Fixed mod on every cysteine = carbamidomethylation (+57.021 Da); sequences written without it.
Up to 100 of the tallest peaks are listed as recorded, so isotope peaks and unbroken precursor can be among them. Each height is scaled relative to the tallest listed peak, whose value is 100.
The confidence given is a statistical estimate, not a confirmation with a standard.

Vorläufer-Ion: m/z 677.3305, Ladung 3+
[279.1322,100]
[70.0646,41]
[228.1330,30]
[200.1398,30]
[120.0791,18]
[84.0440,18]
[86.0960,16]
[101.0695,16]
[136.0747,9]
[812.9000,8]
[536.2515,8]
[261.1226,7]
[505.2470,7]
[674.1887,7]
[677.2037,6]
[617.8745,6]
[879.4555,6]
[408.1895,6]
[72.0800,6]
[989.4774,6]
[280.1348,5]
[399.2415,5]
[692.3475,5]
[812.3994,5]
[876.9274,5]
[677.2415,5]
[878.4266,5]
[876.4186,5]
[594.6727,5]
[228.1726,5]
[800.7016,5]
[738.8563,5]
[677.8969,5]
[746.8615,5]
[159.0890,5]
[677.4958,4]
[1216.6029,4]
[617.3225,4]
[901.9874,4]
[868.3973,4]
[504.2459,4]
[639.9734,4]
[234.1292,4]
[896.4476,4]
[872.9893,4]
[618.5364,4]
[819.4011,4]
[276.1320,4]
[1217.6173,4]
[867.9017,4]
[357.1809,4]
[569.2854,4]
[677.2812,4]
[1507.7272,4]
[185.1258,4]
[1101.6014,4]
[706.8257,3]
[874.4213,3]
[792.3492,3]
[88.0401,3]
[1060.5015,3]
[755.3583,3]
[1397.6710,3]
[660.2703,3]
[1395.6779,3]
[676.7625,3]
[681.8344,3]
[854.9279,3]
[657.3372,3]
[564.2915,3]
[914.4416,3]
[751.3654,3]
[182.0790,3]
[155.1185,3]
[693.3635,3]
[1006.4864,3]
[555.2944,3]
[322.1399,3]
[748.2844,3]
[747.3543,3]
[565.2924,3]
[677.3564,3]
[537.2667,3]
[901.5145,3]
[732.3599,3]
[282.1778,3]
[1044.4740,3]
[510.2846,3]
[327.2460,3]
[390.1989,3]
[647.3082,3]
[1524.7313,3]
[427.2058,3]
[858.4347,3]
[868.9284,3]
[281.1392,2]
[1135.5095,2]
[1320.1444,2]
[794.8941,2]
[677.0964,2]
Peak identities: 182.0790 = y1 +Y, 279.1322 = y2 +P, 228.1330 = b2 +NL, 357.1809 = b3 +E, 504.2459 = b4 +F, 617.3225 = b5 +L, 874.4213 = b7 +EQ, 1060.5015 = b8 +W, 1216.6029 = b9 +R, 657.3372 = b10^2 +P, 738.8563 = b11^2 +Y, 812.3994 = b12^2 +F, 876.4186 = b13^2 +Q, 261.1226 = y2-H2O, 755.3583 = y11-NH3^2, 867.9017 = b13-NH3^2, 200.1398 = a2, 276.1320 = int FQ, 390.1989 = int LEF, 408.1895 = int PYF, 564.2915 = int RPYF, 70.0646 = imm(P), 84.0440 = imm(E-H2O), 86.0960 = imm(L/I), 101.0695 = imm(Q), 120.0791 = imm(F), 136.0747 = imm(Y), 159.0890 = imm(W), 280.1348 = y2 M+1, 281.1392 = y2 M+2, 812.9000 = b12^2 M+1, 868.3973 = b13-NH3^2 M+1, 876.9274 = b13^2 M+1
Best candidate: NLEFLEQWRPYFQPY
Confidence: very strong, 99%
Chemical formula: C99H132N22O25
Monoisotopic mass: 2028.9734 Da
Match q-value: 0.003
Source protein: UDP-arabinopyranose mutase (L484_007366, W9QXM6)
Protein positions: 25-39
Cleavage: one end was not made by the enzyme
Residues whose order the peaks leave open: N1-L2, E6-Q7

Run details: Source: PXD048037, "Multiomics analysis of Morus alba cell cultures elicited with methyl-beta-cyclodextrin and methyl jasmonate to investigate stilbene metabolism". The biological source of the sample is Morus alba. Protein digestion was performed with trypsin. Tandem mass spectra were obtained on 6550 iFunnel Q-TOF LC/MS by means of CID fragmentation.